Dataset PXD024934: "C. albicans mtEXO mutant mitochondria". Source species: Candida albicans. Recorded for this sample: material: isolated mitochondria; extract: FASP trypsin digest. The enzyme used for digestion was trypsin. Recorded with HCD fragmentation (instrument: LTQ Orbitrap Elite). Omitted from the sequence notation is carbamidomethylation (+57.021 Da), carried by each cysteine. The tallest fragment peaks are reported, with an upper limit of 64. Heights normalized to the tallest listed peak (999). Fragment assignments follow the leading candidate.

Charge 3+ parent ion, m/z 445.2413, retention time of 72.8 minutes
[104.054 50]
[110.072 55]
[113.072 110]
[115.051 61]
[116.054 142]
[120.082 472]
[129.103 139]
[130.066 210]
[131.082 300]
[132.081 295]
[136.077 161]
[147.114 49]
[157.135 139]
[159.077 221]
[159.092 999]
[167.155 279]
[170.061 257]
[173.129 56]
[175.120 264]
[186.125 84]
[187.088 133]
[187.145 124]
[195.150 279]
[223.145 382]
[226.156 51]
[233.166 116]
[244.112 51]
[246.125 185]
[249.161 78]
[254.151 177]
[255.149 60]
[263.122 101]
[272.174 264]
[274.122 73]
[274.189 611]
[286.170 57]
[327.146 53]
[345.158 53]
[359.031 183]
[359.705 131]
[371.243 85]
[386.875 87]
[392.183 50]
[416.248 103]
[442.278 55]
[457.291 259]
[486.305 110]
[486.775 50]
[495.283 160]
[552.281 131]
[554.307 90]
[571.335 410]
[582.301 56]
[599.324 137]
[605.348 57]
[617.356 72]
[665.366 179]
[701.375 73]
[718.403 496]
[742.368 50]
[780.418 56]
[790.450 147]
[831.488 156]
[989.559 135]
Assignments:
175.12 → y(1) +R
272.17 → y(2) +P
457.29 → y(4) +GK
571.34 → y(5) +N
286.17 → y(5)++
718.40 → y(6) +F
359.71 → y(6)++
831.49 → y(7) +L
416.25 → y(7)++
989.56 → y(9) +GT
495.28 → y(9)++
159.08 → b(2) +AS
345.16 → b(3) +W
255.15 → y(2)-NH3
554.31 → y(5)-NH3
701.38 → y(6)-NH3
327.15 → b(3)-H2O
131.08 → a(2)
186.13 → internal-GK
226.16 → internal-KP
244.11 → internal-WG
246.13 → internal-SW-CO
274.12 → internal-SW
120.08 → immonium F
159.09 → immonium W
Peptide candidates:
* ASWGTLFNGKPR (0.99)
Chemical formula: C61H92N18O16; Cleavages seen: 8 of 11; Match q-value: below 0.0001; Protein match: Hgt7p (HGT7, A0A1D8PG81); Species: Candida albicans; Observed mass: 1332.702 Da